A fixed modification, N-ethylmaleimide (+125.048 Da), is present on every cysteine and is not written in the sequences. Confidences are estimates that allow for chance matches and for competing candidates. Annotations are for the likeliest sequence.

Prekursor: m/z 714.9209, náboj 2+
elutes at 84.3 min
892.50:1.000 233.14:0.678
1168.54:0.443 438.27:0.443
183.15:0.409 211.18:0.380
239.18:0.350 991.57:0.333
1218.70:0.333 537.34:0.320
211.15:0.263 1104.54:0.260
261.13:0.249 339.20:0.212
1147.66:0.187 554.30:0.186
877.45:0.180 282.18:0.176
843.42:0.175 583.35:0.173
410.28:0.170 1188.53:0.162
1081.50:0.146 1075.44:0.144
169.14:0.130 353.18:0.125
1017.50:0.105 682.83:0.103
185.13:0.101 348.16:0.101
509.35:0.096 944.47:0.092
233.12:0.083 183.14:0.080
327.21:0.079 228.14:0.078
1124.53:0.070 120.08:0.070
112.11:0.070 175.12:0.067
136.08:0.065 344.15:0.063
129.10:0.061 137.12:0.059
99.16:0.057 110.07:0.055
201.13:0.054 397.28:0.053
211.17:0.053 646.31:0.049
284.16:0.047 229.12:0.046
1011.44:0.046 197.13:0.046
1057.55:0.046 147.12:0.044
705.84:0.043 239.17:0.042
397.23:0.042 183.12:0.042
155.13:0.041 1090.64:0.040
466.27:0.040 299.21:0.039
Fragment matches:
y1 +R 175.12
y5 554.30
y8 +PLQ 892.50
y9 +V 991.57
y10 +V 1090.64
y11 +G 1147.66
y12 +A 1218.70
b2 +PI 211.15
b3 +A 282.18
b4 +G 339.20
b5 +V 438.27
b6 +V 537.34
a2 183.15
a5 410.28
a6 509.35
Proposed peptide: PIAGVVPLQPAPNR [near certain, 99%]
Monoisotopic mass: 1427.8249 Da
Cleavages seen: 7 of 13
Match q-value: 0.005
Protein: Peroxisomal multifunctional enzyme type 2 (Mfe2, Q9VXJ0)
Observed mass: 1427.827 Da
Stretches of unproven order: P1-I2, P7-Q9, P10-N13

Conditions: Organism: Drosophila melanogaster. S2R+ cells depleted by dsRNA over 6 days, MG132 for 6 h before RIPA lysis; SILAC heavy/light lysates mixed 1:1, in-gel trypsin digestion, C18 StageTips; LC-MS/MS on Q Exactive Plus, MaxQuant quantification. Sample details: strain: S2R+; material: cells; silac mix: Hakai knockdown (heavy) vs lacZ control knockdown (light), forward. The protein sample was treated with trypsin for digestion. Spectra from Q Exactive Plus, fragmentation method HCD.